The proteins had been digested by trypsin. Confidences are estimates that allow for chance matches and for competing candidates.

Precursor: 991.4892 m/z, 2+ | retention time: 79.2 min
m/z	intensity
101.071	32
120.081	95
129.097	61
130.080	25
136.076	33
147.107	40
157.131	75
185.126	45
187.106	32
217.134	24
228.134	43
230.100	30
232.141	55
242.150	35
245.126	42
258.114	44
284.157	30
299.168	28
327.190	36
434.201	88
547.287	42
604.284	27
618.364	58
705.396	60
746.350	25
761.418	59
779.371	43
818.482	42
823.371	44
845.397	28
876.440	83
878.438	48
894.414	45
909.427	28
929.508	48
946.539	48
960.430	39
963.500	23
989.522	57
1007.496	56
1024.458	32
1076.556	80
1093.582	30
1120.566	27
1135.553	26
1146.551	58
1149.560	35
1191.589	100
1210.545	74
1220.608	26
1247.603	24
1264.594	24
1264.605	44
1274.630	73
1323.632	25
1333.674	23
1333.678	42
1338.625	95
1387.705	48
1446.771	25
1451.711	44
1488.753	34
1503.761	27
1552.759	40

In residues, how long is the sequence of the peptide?
19 residues in total.

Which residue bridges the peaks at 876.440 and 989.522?
Gap of 113.082 observed, consistent with residue mass 113.084 for leucine or isoleucine (L/I).

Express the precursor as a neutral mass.
That works out to 1980.964 Da: (m/z − 1.00728) × 2.

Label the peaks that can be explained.
232.141 [y_2], 242.150 [internal LGA], 434.201 [y_4], 547.287 [y_5], 761.418 [y_7], 876.440 [y_8], 989.522 [y_9], 1076.556 [y_10], 1191.589 [y_11], 1274.630 [y_12-CH4SO], 1338.625 [y_12], 1387.705 [y_13-CH4SO], 1451.711 [y_13], 1488.753 [y_14-CH4SO], 1552.759 [y_14]

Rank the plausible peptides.
STLGATLM[Oxidation]DSLDTLISDGR
Conf.: 99%
Probably mixed in: GVMGYTEDAVVSSDFLGDTHSSIFDAAAGIQLSPQFVK [z=4] - 618.364 [y_5], 705.396 [y_6], 818.482 [y_7], 946.539 [y_8]